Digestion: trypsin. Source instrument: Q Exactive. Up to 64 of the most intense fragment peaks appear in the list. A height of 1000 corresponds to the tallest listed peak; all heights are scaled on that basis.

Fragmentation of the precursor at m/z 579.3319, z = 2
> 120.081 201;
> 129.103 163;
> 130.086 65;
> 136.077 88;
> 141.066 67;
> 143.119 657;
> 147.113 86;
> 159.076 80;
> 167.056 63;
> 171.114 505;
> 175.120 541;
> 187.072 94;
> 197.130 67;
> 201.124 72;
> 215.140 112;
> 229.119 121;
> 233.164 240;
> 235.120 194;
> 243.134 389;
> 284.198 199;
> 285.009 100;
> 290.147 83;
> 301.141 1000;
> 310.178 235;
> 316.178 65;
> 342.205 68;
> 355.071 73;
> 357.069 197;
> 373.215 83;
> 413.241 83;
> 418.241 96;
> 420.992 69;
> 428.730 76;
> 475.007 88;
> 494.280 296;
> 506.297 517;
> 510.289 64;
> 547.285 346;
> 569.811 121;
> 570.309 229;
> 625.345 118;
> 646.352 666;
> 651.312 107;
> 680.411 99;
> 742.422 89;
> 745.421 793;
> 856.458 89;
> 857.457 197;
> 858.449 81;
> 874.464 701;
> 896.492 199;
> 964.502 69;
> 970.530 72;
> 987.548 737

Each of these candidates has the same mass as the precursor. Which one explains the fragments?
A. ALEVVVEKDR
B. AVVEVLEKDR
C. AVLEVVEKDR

It is C, AVLEVVEKDR. Matched fragment ions of the b and y series: 8 for A, 7 for B and 13 for C.

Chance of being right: 99%
Ions assigned: y1 +R at 175.120 | y2 +D at 290.147 | y3 +K at 418.241 | y4 +E at 547.285 | y5 +V at 646.352 | y6 +V at 745.421 | y6++ at 373.215 | y7 +E at 874.464 | y8 +L at 987.548 | y8++ at 494.280 | b2 +AV at 171.114 | b3 +L at 284.198 | b4 +E at 413.241 | y7-H2O at 856.458 | y7-H2O++ at 428.730 | y8-NH3 at 970.530 | a2 at 143.119 | internal-EV-CO at 201.124 | internal-LE-CO at 215.140 | internal-EV at 229.119 | internal-LE at 243.134 | internal-VLE at 342.205